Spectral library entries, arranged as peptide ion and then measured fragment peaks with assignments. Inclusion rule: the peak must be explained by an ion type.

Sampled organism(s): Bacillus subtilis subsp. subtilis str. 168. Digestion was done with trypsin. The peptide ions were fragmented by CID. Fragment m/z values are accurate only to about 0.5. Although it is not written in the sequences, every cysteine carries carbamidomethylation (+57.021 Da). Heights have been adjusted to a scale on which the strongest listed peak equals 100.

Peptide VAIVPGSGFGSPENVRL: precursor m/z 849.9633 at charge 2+
284.13, 6 <b3+>; 288.24, 2 <y2+>; 355.24, 7 <a4+>; 383.29, 11 <b4+>; 624.44, 2 <b7+>;
658.82, 97 <y13++>; 681.48, 2 <b8+>; 708.54, 28 <y14++>; 727.44, 14 <y6+>; 728.40, 3 <y6+ M+1>;
764.91, 3 <y15++>; 791.49, 2 <y16-H2O++>; 814.48, 6 <y7+>; 828.49, 7 <b9+>; 871.47, 8 <y8+>;
972.64, 11 <b11+>; 973.58, 2 <b11+ M+1>; 1018.62, 3 <y9+>; 1075.62, 7 <y10+>; 1219.77, 2 <y12+>;
1298.82, 3 <y13-H2O+>; 1299.85, 2 <y13-H2O+ M+1>; 1316.73, 100 <y13+>; 1317.66, 29 <y13+ M+1>; 1411.84, 3 <b15+>;
1412.86, 2 <b15+ M+1>; 1415.83, 3 <y14+>
Assignment confidence: confident

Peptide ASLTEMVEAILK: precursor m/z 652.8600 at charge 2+
254.12, 12 <b3-H2O+>; 260.25, 16 <y2+>; 355.26, 8 <b4-H2O+>; 373.32, 22 <b4+ or y3+>; 444.34, 36 <y4+>;
484.24, 17 <b5-H2O+>; 502.33, 16 <b5+>; 565.10, 20 <y10-H2O++>; 573.57, 69 <y5+>; 574.44, 27 <y5+ M+1>;
608.54, 12 <y11-H2O++>; 615.42, 13 <b6-H2O+>; 617.65, 5 <y11++>; 633.39, 11 <b6+>; 644.05, 100 <prec-H2O++>;
672.53, 56 <y6+>; 673.53, 9 <y6+ M+1>; 714.53, 16 <b7-H2O+>; 732.43, 11 <b7+>; 803.54, 82 <y7+>;
804.64, 27 <y7+ M+1>; 843.50, 9 <b8-H2O+>; 861.52, 13 <b8+>; 914.59, 8 <y8-H2O+ or b9-H2O+>; 932.62, 74 <y8+>;
933.63, 25 <y8+ M+1>; 1027.62, 15 <b10-H2O+>; 1033.68, 56 <y9+>; 1034.66, 27 <y9+ M+1>; 1045.60, 23 <b10+>;
1046.75, 8 <b10+ M+1>; 1146.76, 9 <y10+>; 1158.60, 16 <b11+>
Assignment confidence: confident